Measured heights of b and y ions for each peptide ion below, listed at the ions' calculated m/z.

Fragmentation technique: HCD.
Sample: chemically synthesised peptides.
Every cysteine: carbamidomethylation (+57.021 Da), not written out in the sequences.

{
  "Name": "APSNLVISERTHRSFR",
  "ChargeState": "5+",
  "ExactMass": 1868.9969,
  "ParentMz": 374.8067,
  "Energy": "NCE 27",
  "mz": [169.097, 175.119, 320.514, 370.172, 392.539, 409.219, 430.234, 463.257, 483.256, 500.951, 567.976, 588.305],
  "i": [1, 2, 3, 9, 16, 1, 100, 20, 10, 1, 3, 1],
  "assignment": ["b2", "y1", "y7 3+", "b4", "y9 3+", "y3", "y10 3+", "y11 3+", "b5", "y12 3+", "y14 3+", "y9 2+"]
}

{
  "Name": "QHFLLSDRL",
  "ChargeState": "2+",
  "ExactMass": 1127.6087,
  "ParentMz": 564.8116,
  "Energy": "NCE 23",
  "mz": [266.125, 288.203, 403.230, 413.193, 490.262, 499.264, 500.782, 526.277, 603.346, 639.361, 716.430, 863.499],
  "i": [25, 9, 5, 12, 56, 12, 24, 4, 47, 4, 45, 100],
  "assignment": ["b2", "y2", "y3", "b3", "y4", "b8 2+", "y8 2+", "b4", "y5", "b5", "y6", "y7"]
}

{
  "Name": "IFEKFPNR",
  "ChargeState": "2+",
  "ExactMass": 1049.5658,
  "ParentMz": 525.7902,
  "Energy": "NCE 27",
  "mz": [175.119, 261.160, 289.162, 331.193, 386.215, 390.202, 395.714, 469.248, 518.297, 533.283, 661.378, 665.366, 790.421, 876.461, 937.489],
  "i": [7, 40, 1, 10, 42, 14, 24, 100, 8, 67, 44, 12, 73, 2, 12],
  "assignment": ["y1", "b2", "y2", "y5 2+", "y3", "b3", "y6 2+", "y7 2+", "b4", "y4", "y5", "b5", "y6", "b7", "y7"]
}

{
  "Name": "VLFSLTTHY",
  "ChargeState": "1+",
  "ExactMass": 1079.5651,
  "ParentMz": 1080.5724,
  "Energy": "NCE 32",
  "mz": [213.160, 319.140, 360.228, 420.188, 447.260, 521.235, 560.344, 634.320, 661.392, 721.352, 762.440, 868.420, 899.499, 981.504],
  "i": [26, 100, 11, 39, 17, 32, 7, 11, 4, 14, 3, 10, 10, 3],
  "assignment": ["b2", "y2", "b3", "y3", "b4", "y4", "b5", "y5", "b6", "y6", "b7", "y7", "b8", "y8"]
}

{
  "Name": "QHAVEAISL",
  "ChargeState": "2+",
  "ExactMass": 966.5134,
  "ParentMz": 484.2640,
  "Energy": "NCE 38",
  "mz": [110.071, 132.102, 219.134, 266.125, 337.162, 436.230, 532.298, 565.273, 636.310, 749.394],
  "i": [79, 98, 100, 32, 42, 12, 6, 22, 55, 6],
  "assignment": ["imm(H)", "y1", "y2", "b2", "b3", "b4", "y5", "b5", "b6", "b7"]
}

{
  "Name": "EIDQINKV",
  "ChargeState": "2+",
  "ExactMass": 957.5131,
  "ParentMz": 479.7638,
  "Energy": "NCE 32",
  "mz": [118.086, 246.181, 360.224, 473.308, 601.367, 716.394, 829.478],
  "i": [23, 63, 70, 39, 22, 100, 6],
  "assignment": ["y1", "y2", "y3", "y4", "y5", "y6", "y7"]
}

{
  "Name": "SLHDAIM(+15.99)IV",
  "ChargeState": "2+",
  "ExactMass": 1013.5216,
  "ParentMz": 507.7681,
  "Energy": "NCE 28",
  "mz": [118.086, 201.123, 231.170, 319.169, 338.182, 378.206, 392.687, 449.229, 453.209, 524.246, 637.330, 784.366, 897.450],
  "i": [12, 2, 29, 4, 5, 4, 45, 2, 5, 17, 53, 100, 19],
  "assignment": ["y1", "b2", "y2", "b6 2+", "b3", "y3", "b7 2+", "b8 2+", "b4", "b5", "b6", "b7", "b8"]
}

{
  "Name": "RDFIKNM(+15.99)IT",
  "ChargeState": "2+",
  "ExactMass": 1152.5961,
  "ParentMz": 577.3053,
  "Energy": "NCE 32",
  "mz": [120.066, 233.150, 272.135, 330.695, 380.185, 387.716, 419.204, 461.234, 494.228, 517.776, 532.288, 622.323, 660.383, 735.407, 774.426, 921.461],
  "i": [7, 7, 16, 2, 7, 23, 20, 84, 5, 45, 100, 9, 89, 2, 36, 9],
  "assignment": ["y1", "y2", "b2", "b5 2+", "y3", "b6 2+", "b3", "b7 2+", "y4", "b8 2+", "b4", "y5", "b5", "y6", "b6", "b7"]
}

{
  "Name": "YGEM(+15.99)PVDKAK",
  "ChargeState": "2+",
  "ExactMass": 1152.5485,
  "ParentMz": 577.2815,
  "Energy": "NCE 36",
  "mz": [147.113, 218.150, 221.092, 329.200, 346.245, 350.135, 402.718, 461.272, 495.750, 497.170, 560.340, 657.393, 693.291, 804.428, 933.471, 990.492],
  "i": [14, 14, 36, 9, 22, 44, 9, 16, 7, 15, 5, 100, 1, 12, 4, 12],
  "assignment": ["y1", "y2", "b2", "y6 2+", "y3", "b3", "y7 2+", "y4", "y9 2+", "b4", "y5", "y6", "b6", "y7", "y8", "y9"]
}